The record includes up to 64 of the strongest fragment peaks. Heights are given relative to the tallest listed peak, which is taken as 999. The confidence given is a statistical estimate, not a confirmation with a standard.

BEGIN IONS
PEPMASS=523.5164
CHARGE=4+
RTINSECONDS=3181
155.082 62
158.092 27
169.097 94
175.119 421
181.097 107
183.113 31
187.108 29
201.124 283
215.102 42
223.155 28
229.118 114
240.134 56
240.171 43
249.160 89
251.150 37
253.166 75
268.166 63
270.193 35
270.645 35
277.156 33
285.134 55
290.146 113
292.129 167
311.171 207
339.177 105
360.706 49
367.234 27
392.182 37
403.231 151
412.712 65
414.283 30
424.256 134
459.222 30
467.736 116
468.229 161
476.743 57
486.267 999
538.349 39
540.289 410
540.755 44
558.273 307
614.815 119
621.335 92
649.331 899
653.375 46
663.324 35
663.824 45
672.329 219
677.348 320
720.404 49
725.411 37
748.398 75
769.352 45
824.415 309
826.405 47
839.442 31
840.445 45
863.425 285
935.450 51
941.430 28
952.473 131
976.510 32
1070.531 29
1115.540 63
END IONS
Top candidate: LRTDYVDLYQFHHIDR
Posterior probability: 99%
Lower-ranked matches: none found
PTMs: none
Molecular formula: C95H139N27O27
Monoisotopic mass: 2090.0334 Da
Bond coverage: 13 of 15
Organism: Myxococcus xanthus
Marked peaks: 158.092: y_1-17; 175.119: y_1; 187.108: internal-VD-28; 201.124: internal-DL-28; 215.102: internal-VD; 223.155: internal-HI-28; 229.118: internal-DL; 249.160: internal-LY-28; 251.150: internal-HI; 253.166: b_2-17; 270.193: b_2; 270.645: y_4(2+); 277.156: internal-LY; 285.134: internal-FH; 290.146: y_2; 292.129: internal-YQ; 339.177: y_5(2+); 392.182: internal-DLY; 403.231: y_3; 412.712: y_6(2+); 467.736: y_7-18(2+); 468.229: y_7-17(2+); 476.743: y_7(2+); 486.267: b_4; 540.289: y_4; 558.273: y_8(2+); 614.815: y_9(2+); 621.335: a_5; 649.331: b_5; 663.324: y_10-18(2+); 663.824: y_10-18(2+) 13C; 672.329: y_10(2+); 677.348: y_5; 720.404: a_6; 748.398: b_6; 824.415: y_6; 863.425: b_7; 935.450: y_7-17; 952.473: y_7; 976.510: b_8; 1115.540: y_8

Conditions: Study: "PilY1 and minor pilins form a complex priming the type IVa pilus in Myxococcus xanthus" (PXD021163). The specimen is from Myxococcus xanthus DK 1622. The sample: strain: DK1622 derivative. Digestion of the proteins employed trypsin. Recorded on Q Exactive.